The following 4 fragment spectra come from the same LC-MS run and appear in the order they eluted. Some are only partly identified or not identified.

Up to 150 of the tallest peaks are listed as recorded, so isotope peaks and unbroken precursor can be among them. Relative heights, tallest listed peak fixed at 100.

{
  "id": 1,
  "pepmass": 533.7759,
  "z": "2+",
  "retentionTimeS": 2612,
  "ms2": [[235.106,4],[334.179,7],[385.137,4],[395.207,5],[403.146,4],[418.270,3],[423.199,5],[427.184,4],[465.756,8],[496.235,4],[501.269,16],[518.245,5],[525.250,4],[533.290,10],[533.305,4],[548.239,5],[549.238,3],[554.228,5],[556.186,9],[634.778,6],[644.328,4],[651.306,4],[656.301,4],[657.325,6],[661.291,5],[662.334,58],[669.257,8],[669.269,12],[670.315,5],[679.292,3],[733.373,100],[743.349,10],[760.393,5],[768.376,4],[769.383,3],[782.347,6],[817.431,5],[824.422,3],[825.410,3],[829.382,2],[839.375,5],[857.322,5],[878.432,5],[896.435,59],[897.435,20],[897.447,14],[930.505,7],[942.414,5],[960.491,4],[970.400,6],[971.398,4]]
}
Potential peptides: {"GLYAEDSIAK": "80%"}
Observed mass: 1065.537 Da
Identified fragments: {"733.373": "y7", "896.435": "y8", "662.334": "y6", "897.435": "y8 isotope", "334.179": "b3", "878.432": "y8-H2O", "644.328": "y6-H2O", "235.106": "internal-YA", "403.146": "internal-AEDS", "418.270": "y4"}
Likely co-fragmented peptide: IGDHMDIGMKPADAK, 3+, precursor 533.60. Ions: b4 423.199, y5 501.269, b6 669.269, b7 782.347, b8 839.375, y9 930.505

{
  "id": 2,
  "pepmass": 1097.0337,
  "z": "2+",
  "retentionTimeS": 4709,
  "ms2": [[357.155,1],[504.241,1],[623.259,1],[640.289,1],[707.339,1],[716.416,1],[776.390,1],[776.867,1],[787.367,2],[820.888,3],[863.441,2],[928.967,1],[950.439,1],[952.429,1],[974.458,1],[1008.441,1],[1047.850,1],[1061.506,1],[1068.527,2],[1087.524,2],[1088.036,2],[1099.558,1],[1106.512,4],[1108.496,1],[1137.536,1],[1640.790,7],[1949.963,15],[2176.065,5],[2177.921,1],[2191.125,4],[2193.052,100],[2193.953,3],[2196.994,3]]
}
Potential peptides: {"NEPGELFYGVPVDSLSGEQR": "90%"}
Calculated monoisotopic mass: 2192.0386 Da
Observed mass: 2192.053 Da
Order taken from the database: N1-E2, P3-L6, G9-V10, P11-D13, S14-R20
Identified fragments: {"2193.052": "p", "1949.963": "y18", "1106.512": "b10", "1087.524": "y10", "787.367": "b7", "640.289": "b6", "776.390": "y7", "623.259": "b6-NH3", "950.439": "b8"}

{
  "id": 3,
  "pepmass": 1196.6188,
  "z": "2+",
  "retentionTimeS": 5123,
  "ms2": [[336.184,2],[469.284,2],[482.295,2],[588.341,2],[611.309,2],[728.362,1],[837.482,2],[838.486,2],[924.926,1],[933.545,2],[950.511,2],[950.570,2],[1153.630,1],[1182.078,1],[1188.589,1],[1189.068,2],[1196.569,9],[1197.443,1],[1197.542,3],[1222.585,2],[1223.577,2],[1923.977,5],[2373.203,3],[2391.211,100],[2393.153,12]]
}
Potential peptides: {"ILNQPSALLGYPADEQSFIGMK": "60%"}
Observed mass: 2391.223 Da
Identified fragments: {"1923.977": "y18", "933.545": "b9-NH3", "469.284": "b4", "837.482": "b8", "950.570": "b9", "838.486": "b8 isotope", "1222.585": "y11", "1153.630": "b11-NH3"}

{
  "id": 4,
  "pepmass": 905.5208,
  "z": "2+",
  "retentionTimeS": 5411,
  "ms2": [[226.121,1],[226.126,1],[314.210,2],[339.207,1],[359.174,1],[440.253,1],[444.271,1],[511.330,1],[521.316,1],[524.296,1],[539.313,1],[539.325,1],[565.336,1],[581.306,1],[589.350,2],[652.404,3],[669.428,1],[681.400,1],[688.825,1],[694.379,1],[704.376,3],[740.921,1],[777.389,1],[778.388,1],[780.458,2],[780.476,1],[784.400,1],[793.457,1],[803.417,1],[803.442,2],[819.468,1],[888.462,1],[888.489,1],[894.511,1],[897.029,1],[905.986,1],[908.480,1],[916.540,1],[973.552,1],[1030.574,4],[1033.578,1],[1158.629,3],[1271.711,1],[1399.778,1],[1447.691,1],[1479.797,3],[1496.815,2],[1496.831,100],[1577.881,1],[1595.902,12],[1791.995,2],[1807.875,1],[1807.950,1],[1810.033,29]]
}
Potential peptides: {"VRSVPISEQLAADIRR": "60%"}
Observed mass: 1809.027 Da
Identified fragments: {"1810.033": "p", "1158.629": "y10", "1479.797": "b14", "652.404": "b6", "1271.711": "y11", "539.325": "b5", "521.316": "b5-H2O"}

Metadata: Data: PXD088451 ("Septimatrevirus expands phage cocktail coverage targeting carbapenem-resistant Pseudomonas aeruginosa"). Septimatrevirus and Pbunavirus phages were isolated and characterized for host range against carbapenem-resistant Pseudomonas aeruginosa, cytotoxicity and cocktail stability. Proteomics was used to characterize a purified phage preparation (virion proteins); a single run is deposited. Peptides were produced with trypsin as the protease. Which instrument? timsTOF HT.